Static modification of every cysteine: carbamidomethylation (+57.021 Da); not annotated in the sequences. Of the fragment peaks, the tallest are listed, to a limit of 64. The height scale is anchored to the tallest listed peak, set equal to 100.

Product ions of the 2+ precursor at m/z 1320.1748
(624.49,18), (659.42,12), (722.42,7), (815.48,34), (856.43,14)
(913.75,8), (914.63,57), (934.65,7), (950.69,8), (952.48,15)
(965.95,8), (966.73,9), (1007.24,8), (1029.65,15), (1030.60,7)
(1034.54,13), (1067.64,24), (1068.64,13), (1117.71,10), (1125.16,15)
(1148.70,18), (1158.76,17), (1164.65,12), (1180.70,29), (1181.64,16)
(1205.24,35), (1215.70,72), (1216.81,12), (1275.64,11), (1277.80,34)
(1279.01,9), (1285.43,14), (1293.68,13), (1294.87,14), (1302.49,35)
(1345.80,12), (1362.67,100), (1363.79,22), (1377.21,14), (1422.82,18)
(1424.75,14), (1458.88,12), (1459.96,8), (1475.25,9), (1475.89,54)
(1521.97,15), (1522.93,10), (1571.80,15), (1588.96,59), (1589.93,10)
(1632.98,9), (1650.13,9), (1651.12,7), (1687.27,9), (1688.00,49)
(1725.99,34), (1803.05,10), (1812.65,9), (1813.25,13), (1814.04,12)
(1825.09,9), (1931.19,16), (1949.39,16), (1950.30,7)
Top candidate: TELK[Label:13C(6)15N(2)]NDQDVLIFGEDVGVNGGVFR[Label:13C(6)15N(4)], 0.99
Modifications: a heavy SILAC label on K4 and a heavy SILAC label on R24
Elemental formula: C103[13C]12H181N25[15N]6O39
Precursor error: -0.3 ppm
Bonds covered: 14 of 23
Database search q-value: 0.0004
Neutral mass: 2638.335 Da
Residues the ladder does not order: T1-E2, K4-D6, G17-V18, N19-R24
Marked peaks: 659.42 -> y6+, 815.48 -> y8+, 914.63 -> y9+, 934.65 -> b8-H2O+, 952.48 -> b8+, 965.95 -> y18++, 1029.65 -> y10+, 1030.60 -> y10+ M+1, 1034.54 -> b9-NH3+, 1148.70 -> y21++, 1158.76 -> y11+, 1164.65 -> b10+, 1205.24 -> y22++, 1215.70 -> y12+, 1216.81 -> y12+ M+1, 1277.80 -> b11+, 1345.80 -> y13-NH3+, 1362.67 -> y13+, 1363.79 -> y13+ M+1, 1424.75 -> b12+, 1458.88 -> y14-NH3+, 1459.96 -> y14-NH3+ M+1, 1475.89 -> y14+, 1588.96 -> y15+, 1589.93 -> y15+ M+1, 1688.00 -> y16+, 1725.99 -> b15+, 1803.05 -> y17+, 1825.09 -> b16+, 1931.19 -> y18+

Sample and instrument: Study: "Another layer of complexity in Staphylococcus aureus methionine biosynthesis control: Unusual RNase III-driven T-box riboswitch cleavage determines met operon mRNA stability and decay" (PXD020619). The sample is from Staphylococcus aureus subsp. aureus str. Newman. Recorded for this sample: strain: Newman; material: cells; medium: chemically defined medium without methionine; treatment: methionine addition after methionine deprivation; dose: 10 mM methionine. The protein sample was treated with trypsin for digestion. Fragment tolerance: 0.5 m/z.